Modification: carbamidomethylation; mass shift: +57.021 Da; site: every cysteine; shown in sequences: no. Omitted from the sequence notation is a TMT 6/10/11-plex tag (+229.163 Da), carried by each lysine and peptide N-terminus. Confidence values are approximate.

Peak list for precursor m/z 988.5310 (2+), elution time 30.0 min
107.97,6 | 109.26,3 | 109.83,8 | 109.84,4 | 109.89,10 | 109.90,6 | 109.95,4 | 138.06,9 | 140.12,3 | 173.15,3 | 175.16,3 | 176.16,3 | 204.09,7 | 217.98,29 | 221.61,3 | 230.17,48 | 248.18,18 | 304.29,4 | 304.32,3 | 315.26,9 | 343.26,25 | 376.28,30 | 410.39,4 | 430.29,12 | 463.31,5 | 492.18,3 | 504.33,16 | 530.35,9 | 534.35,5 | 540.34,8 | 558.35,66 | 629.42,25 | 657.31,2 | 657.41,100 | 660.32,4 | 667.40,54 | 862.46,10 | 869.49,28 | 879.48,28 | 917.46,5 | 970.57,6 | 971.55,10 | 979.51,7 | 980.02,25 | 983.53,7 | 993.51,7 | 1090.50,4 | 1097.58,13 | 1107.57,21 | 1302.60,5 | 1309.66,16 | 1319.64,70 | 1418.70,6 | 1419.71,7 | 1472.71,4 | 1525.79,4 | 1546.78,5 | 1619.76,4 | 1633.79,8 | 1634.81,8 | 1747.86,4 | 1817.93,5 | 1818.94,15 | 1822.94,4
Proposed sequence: LSQVPDNNPDYQK (secure)
Modifications: only the fixed ones | Formula: C81[13C]8H140N20[15N]2O28 | Calculated monoisotopic mass: 1975.0417 Da | Mass error: +2.9 ppm | Intensity explained: 76% | Source protein: Lanosterol synthase (Lss, P48450) | Species: Rattus norvegicus | Observed mass: 1975.047 Da | Stretches of unproven order: P5-D6, P9-D10
Fragment matches: cleaved tag 230.17, a1 315.26, b1 343.26, y1 376.28, b2 430.29, y2 504.33, a3 530.35, b3-H2O 540.34, b3 558.35, a4 629.42, b4 657.41, y9++ 660.32, y3 667.40, y5-NH3 862.46, b6 869.49, y5 879.48, parent-H2O++ 979.51, parent-NH3++ 980.02, b7 983.53, y6 993.51, b8 1097.58, y7 1107.57, y9-NH3 1302.60, b10 1309.66, y9 1319.64, y10 1418.70, y10 isotope 1419.71, b11 1472.71, y11 1546.78, y12 1633.79

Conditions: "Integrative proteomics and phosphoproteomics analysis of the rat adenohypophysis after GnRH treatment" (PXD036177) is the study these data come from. The biological material was derived from Rattus norvegicus. The sample: material: adenohypophysis; multiplexed conditions: negative control and GnRH (gonadorelin) treated. Proteolysis was carried out with trypsin. MS instrument: Q Exactive HF | fragmentation: HCD.